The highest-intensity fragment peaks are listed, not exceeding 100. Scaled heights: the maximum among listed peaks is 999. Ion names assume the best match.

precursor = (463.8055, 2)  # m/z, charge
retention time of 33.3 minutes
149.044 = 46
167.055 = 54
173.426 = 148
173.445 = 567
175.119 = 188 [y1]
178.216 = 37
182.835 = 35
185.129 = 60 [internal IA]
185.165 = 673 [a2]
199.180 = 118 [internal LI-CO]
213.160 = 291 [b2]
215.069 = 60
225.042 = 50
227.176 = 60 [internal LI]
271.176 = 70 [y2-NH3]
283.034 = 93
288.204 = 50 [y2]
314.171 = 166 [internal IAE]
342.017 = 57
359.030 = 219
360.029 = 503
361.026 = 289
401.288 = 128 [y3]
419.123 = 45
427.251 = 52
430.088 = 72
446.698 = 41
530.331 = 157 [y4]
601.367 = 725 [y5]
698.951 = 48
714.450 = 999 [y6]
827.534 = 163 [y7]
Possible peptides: {"VLIAELIR": "99%"}
PTMs: none; Elemental formula: C43H79N11O11; Error: +0.4 ppm; Share of listed intensity explained: 61%; Cleavages seen: 7 of 7; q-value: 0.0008; Protein match: GTPase Era (era, Q182C3); Taxon: Clostridioides difficile; Observed mass: 925.596 Da; Stretches of unproven order: none

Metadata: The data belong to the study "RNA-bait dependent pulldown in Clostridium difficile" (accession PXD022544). Taxon: Clostridioides difficile 630. Experimental condition: strain: 630; material: cell lysate; extract: RNA-bait pull-down eluate (streptavidin beads). The digestion used trypsin. Measured on Orbitrap Fusion (HCD).